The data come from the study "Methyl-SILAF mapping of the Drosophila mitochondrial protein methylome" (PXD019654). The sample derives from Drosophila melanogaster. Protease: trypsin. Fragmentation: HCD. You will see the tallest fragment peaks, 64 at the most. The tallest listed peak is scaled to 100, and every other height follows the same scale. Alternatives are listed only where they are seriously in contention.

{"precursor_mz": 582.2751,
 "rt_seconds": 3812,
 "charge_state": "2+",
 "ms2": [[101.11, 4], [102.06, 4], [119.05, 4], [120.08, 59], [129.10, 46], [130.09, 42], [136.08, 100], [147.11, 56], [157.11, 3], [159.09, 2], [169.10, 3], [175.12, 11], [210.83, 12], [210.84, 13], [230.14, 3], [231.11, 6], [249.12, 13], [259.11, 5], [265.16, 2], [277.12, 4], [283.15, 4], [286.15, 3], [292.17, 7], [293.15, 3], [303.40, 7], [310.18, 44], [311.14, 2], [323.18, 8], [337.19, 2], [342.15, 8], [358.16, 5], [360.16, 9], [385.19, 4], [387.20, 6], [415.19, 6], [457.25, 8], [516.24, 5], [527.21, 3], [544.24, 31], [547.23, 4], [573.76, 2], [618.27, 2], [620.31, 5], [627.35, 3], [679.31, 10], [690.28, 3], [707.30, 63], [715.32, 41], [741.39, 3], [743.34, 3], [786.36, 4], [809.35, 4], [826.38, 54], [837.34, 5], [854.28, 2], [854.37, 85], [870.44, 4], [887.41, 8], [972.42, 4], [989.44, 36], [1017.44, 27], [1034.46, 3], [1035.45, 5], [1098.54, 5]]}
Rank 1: REEEYFYK
Est. probability: 99%
Modified residues: none
Chemical formula: C54H74N12O17
Theoretical neutral mass: 1162.5295 Da
Bonds covered: 6 of 7
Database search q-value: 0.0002
Stretches of unproven order: R1-E2
Fragment matches: 147.11 -> y1; 310.18 -> y2; 457.25 -> y3; 620.31 -> y4; 286.15 -> b2; 415.19 -> b3; 544.24 -> b4; 707.30 -> b5; 854.37 -> b6; 1017.44 -> b7; 129.10 -> y1-H2O; 130.09 -> y1-NH3; 292.17 -> y2-H2O; 293.15 -> y2-NH3; 527.21 -> b4-NH3; 690.28 -> b5-NH3; 837.34 -> b6-NH3; 387.20 -> a3; 516.24 -> a4; 679.31 -> a5; 826.38 -> a6; 989.44 -> a7; 573.76 -> precursor-NH3²⁺; 283.15 -> YF-CO internal; 311.14 -> YF internal; 101.11 -> imm(K); 102.06 -> imm(E); 120.08 -> imm(F); 136.08 -> imm(Y)